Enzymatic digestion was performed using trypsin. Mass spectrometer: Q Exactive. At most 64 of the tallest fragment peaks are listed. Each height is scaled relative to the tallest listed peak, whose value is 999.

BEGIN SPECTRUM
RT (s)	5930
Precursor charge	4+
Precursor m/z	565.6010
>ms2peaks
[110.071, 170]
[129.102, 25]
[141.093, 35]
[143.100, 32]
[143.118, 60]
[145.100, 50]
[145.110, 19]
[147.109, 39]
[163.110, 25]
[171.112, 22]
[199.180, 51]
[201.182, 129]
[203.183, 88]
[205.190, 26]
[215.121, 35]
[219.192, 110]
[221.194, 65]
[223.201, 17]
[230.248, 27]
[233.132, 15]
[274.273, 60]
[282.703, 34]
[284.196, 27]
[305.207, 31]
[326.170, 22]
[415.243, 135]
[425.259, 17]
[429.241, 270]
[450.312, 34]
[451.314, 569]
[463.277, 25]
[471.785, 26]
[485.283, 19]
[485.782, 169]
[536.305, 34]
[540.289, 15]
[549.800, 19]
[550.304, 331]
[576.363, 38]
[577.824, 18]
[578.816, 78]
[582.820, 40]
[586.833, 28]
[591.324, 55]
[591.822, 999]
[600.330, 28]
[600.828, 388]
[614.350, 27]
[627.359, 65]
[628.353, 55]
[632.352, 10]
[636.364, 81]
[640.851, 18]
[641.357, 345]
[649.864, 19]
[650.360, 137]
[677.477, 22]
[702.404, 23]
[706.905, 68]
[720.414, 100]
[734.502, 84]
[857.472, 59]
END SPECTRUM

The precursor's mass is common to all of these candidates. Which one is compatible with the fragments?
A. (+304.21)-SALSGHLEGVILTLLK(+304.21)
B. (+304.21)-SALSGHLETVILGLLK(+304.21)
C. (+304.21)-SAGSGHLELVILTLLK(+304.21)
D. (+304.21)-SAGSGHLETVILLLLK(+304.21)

B, namely (+304.21)-SALSGHLETVILGLLK(+304.21). How many b and y ions match? 12 for A, 14 for B, 6 for C and 4 for D.

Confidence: 0.99
Peak identities: 451.314: y1, 282.703: y2^2, 677.477: y3, 734.502: y4, 463.277: b2, 576.363: b3, 720.414: b5, 857.472: b6, 429.241: b6^2, 485.782: b7^2, 550.304: b8^2, 600.828: b9^2, 650.360: b10^2, 706.905: b11^2, 702.404: b5-H2O, 591.822: b9-H2O^2, 641.357: b10-H2O^2, 143.118: int LG-CO, 171.112: int LG, 284.196: int ILG, 110.071: immonium H